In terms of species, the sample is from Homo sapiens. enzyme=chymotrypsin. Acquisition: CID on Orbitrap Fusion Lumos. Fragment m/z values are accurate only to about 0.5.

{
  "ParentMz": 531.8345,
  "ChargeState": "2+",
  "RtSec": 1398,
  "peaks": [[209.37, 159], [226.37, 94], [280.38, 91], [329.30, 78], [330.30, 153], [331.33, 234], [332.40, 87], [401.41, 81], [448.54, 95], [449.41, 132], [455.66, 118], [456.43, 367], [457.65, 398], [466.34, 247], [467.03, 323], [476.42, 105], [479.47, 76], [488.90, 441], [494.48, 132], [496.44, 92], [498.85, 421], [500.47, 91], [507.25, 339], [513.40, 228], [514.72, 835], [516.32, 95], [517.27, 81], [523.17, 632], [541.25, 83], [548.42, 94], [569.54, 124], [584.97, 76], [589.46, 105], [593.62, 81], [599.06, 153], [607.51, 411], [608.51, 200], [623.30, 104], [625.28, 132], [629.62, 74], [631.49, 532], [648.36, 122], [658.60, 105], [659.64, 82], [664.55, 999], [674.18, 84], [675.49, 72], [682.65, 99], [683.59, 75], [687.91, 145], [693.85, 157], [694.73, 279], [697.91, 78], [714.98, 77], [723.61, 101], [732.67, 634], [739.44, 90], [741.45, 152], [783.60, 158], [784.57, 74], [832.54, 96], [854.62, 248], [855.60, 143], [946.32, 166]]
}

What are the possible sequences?
AHATIIPKVL
Conf.: very strong, 99%
Not ruled out: -

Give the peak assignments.
b3 280.38
y4 456.43
a5 or b9++ 466.34
b5-H2O 476.42
b5 494.48
y9++ 496.44
p-H2O++ 523.17
y5 569.54
b6-H2O 589.46
b6 607.51
b6 isotope 608.51
y6 682.65
y7 783.60
y7 isotope 784.57
b8 832.54
y8 854.62
y8 isotope 855.60

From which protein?
Serine/threonine-protein phosphatase 2A 65 kDa regulatory subunit A alpha isoform (PPP2R1A, P30153), residues 478 to 487.